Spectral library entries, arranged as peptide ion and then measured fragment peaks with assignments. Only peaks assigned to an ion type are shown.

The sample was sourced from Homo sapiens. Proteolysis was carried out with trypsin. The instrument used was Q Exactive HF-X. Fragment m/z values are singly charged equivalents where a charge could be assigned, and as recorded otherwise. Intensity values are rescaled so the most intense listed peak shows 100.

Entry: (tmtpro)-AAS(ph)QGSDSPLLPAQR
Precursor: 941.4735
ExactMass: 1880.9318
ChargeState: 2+
msms:
- [1881.938, 3.6, "p"]
- [1408.720, 20.4, "y14-H3PO4"]
- [1337.683, 10.5, "y13-H3PO4"]
- [1313.703, 11.7, "b11-H3PO4"]
- [1268.660, 9.1, "y12"]
- [1251.638, 6.2, "y12-NH3"]
- [1200.623, 10.9, "b10-H3PO4"]
- [1140.604, 12.8, "y11"]
- [1083.582, 4.1, "y10"]
- [996.551, 4.2, "y9"]
- [990.483, 9.3, "b8-H3PO4"]
- [903.451, 23.3, "b7-H3PO4"]
- [881.521, 100.0, "y8"]
- [863.506, 5.3, "y8-H2O"]
- [794.489, 20.6, "y7"]
- [644.371, 6.6, "b4-H3PO4"]
- [584.352, 10.3, "y5"]
- [516.311, 13.6, "b3-H3PO4"]
- [471.268, 50.4, "y4"]
- [454.241, 20.4, "y4-NH3"]
- [447.289, 12.8, "b2"]
- [376.252, 33.0, "b1"]
- [348.257, 15.4, "a1"]
- [305.214, 18.7, "whole tag"]
- [297.156, 5.8, "int. PAQ"]
- [286.151, 4.0, "y2-NH3"]
- [175.119, 32.3, "y1"]
- [158.093, 3.8, "y1-NH3"]
- [112.088, 4.4, "R-NH3 immonium"]
How sure: 0.99

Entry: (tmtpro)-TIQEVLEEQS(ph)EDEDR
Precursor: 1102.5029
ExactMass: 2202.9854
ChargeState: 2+
msms:
- [1587.679, 15.5, "y13-H3PO4"]
- [1231.506, 16.3, "y10-H3PO4"]
- [1118.425, 15.1, "y9-H3PO4"]
- [989.381, 25.8, "y8-H3PO4"]
- [875.520, 21.6, "b5"]
- [776.450, 25.8, "b4"]
- [647.406, 22.1, "b3"]
- [534.217, 20.4, "y4"]
- [519.348, 14.0, "b2"]
- [419.189, 33.7, "y3"]
- [406.263, 20.1, "b1"]
- [305.214, 68.2, "whole tag"]
- [290.146, 21.6, "y2"]
- [175.119, 100.0, "y1"]
- [112.087, 12.5, "R-NH3 immonium"]
How sure: 0.99

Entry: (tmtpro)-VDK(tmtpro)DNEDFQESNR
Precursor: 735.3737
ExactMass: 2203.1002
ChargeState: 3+
msms:
- [2204.100, 56.7, "p"]
- [1800.834, 10.9, "y12"]
- [1699.877, 5.3, "b9"]
- [1685.809, 17.3, "y11"]
- [1571.824, 11.2, "b8"]
- [1424.752, 27.5, "b7"]
- [1309.722, 6.4, "b6"]
- [1253.504, 12.0, "y10"]
- [1180.683, 7.5, "b5"]
- [1138.477, 75.3, "y9"]
- [1121.450, 12.3, "y9-NH3"]
- [1066.639, 16.9, "b4"]
- [895.391, 18.7, "y7"]
- [780.364, 100.0, "y6"]
- [729.701, 5.5, "p-NH3 3+"]
- [633.295, 9.0, "y5"]
- [519.310, 19.8, "b2"]
- [505.239, 8.2, "y4"]
- [404.283, 16.7, "b1"]
- [376.288, 8.1, "a1"]
- [376.194, 25.9, "y3"]
- [305.214, 26.9, "whole tag"]
- [272.136, 7.1, "y2-NH3"]
- [175.119, 32.5, "y1"]
- [158.093, 7.6, "y1-NH3"]
- [120.081, 7.2, "F immonium"]
- [112.087, 8.5, "R-NH3 immonium"]
How sure: 0.99

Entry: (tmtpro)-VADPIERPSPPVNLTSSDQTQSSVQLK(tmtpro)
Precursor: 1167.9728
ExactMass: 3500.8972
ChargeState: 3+
msms:
- [3501.907, 46.4, "p"]
- [2938.504, 8.8, "b25"]
- [2912.564, 44.9, "y24"]
- [2895.547, 9.4, "y24-NH3"]
- [2792.436, 4.4, "b24-H2O"]
- [2711.376, 4.5, "b23"]
- [2693.368, 6.9, "b23-H2O"]
- [2409.256, 3.6, "b20"]
- [2308.212, 10.5, "b19"]
- [2180.152, 30.5, "b18"]
- [2162.140, 4.3, "b18-H2O"]
- [1978.094, 4.2, "b16"]
- [1891.063, 6.4, "b15"]
- [1790.013, 8.0, "b14"]
- [1676.928, 17.1, "b13"]
- [1562.886, 7.9, "b12"]
- [1534.888, 4.1, "a12"]
- [1524.817, 3.8, "y11"]
- [1322.763, 5.9, "y9"]
- [1305.736, 3.4, "y9-NH3"]
- [1269.706, 4.6, "b9"]
- [1194.705, 4.7, "y8"]
- [1093.652, 6.6, "y7"]
- [1085.628, 9.8, "b7"]
- [965.596, 17.5, "y6"]
- [929.528, 4.1, "b6"]
- [878.564, 12.3, "y5"]
- [800.483, 5.3, "b5"]
- [791.531, 13.0, "y4"]
- [692.462, 27.5, "y3"]
- [680.372, 3.6, "int. PIERPS"]
- [675.435, 11.4, "y3-NH3"]
- [590.347, 100.0, "b3"]
- [589.343, 3.8, "y8-NH3 2+"]
- [564.404, 31.6, "y2"]
- [496.288, 3.3, "int. PIER"]
- [475.320, 10.3, "b2"]
- [451.320, 60.0, "y1"]
- [404.283, 27.3, "b1"]
- [376.288, 12.7, "a1"]
- [305.214, 19.4, "whole tag"]
How sure: 0.99

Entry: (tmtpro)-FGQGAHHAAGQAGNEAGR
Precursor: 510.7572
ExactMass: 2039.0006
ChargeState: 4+
msms:
- [1366.694, 25.5, "b11"]
- [1238.635, 26.2, "b10"]
- [1181.614, 26.9, "b9"]
- [1110.578, 43.6, "b8"]
- [1039.540, 63.4, "b7"]
- [1011.545, 40.6, "a7"]
- [902.480, 75.3, "b6"]
- [874.485, 18.8, "a6"]
- [765.420, 36.8, "b5"]
- [694.384, 4.5, "b4"]
- [674.321, 28.9, "y7"]
- [637.364, 5.0, "b3"]
- [603.285, 41.3, "y6"]
- [586.258, 10.7, "y6-NH3"]
- [546.263, 25.7, "y5"]
- [529.237, 8.9, "y5-NH3"]
- [452.283, 17.6, "b1"]
- [432.220, 20.8, "y4"]
- [414.210, 9.3, "y4-H2O"]
- [413.549, 5.7, "b10 3+"]
- [305.214, 8.3, "whole tag"]
- [303.178, 34.7, "y3"]
- [301.114, 7.2, "int. GNE"]
- [275.125, 6.1, "int. HH"]
- [244.093, 7.6, "int. NE"]
- [232.140, 23.9, "y2"]
- [226.082, 4.6, "int. NE-H2O"]
- [215.114, 10.8, "y2-NH3"]
- [209.103, 9.7, "int. AH"]
- [186.087, 5.5, "int. GQ"]
- [175.119, 32.3, "y1"]
- [158.093, 16.1, "y1-NH3"]
- [157.109, 4.8, "y1-H2O"]
- [120.081, 6.9, "F immonium"]
- [112.087, 7.5, "R-NH3 immonium"]
- [110.072, 100.0, "H immonium"]
How sure: 0.99